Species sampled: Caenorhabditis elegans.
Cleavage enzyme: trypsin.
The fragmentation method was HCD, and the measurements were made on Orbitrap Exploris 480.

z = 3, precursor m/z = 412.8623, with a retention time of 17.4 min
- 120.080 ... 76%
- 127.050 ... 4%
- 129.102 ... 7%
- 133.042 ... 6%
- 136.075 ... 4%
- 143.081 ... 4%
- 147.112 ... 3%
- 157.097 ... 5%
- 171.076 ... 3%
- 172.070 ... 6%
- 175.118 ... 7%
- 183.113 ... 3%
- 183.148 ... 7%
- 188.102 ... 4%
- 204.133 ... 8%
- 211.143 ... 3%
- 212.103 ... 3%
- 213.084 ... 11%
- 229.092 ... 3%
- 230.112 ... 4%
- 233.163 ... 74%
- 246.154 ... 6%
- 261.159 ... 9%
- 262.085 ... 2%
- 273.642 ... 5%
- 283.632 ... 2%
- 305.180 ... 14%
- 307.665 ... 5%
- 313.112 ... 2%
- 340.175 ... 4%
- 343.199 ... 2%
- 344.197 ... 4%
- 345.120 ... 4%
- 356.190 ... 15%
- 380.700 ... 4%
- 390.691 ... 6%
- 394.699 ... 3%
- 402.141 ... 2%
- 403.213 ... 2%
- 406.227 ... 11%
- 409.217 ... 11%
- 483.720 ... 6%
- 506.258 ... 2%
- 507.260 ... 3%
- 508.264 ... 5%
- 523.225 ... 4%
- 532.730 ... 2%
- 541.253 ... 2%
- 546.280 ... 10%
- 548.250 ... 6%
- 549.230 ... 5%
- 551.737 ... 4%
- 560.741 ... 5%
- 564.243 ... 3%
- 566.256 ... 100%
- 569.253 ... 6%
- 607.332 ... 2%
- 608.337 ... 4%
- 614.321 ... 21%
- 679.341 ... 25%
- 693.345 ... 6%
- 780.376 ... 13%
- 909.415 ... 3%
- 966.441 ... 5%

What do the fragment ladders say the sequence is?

The 3+ precursor ion, m/z 412.8623, has neutral mass 1235.565 Da.

y ions read from the C-terminal end; the starting point is water plus a proton (19.018):
y1 175.118: +156.100 = R
y2 246.154: +71.036 = A
y3 409.217: +163.063 = Y
y4 546.280: +137.063 = H
y5 693.345: +147.065 = F
y6 780.376: +87.031 = S
y7 909.415: +129.039 = E
y8 966.441: +57.026 = G
What is left from the last y ion to MH+: 270.13 = a gap (could be N + R, in either order)

These steps get as far as <270.13>GESFHYAR, leaving the gaps open.

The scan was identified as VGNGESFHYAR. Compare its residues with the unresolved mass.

- VGN: calculated 270.133, observed 270.13
Its calculated mass is 1235.568 Da, and the precursor gives 1235.565.

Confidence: 0.99
Ions assigned: 175.12 y1, 246.15 y2, 409.22 y3, 546.28 y4, 273.64 y4++, 693.35 y5, 780.38 y6, 390.69 y6++, 909.42 y7, 966.44 y8, 483.72 y8++, 569.25 y10++, 157.10 b2, 560.74 y10-NH3++, 523.23 b10-NH3++, 129.10 a2, 229.09 GNG internal, 120.08 immonium F, 136.08 immonium Y